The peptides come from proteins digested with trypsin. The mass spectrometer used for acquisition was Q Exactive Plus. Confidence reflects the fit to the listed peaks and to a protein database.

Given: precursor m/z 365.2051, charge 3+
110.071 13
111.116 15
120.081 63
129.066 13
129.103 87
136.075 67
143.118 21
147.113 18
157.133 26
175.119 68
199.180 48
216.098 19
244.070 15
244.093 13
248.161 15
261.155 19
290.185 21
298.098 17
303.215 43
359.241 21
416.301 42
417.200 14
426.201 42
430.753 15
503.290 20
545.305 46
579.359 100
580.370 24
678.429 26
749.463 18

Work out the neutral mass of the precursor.
1092.593 Da; that is (m/z − 1.00728) times 3.

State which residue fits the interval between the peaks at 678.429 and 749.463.
The residue matching the gap of 71.034 is alanine (A), residue mass 71.037.

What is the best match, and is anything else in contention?
TNEAVYLKR (confidence 0.99)

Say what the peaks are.
immonium Y (136.08), y1 (175.12), b2 (216.10), int. NE (244.09), y4^2 (290.19), y2 (303.22), y3 (416.30), y7-H2O^2 (430.75), y4 (579.36), y5 (678.43), y6 (749.46)

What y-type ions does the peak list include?
y1, y2, y3, y4, y5 and y6.

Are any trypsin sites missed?
Uncut after K8; total 1.

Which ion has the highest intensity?
Identity of m/z 579.359: y4 - the last 4 residues (YLKR), charge 1+.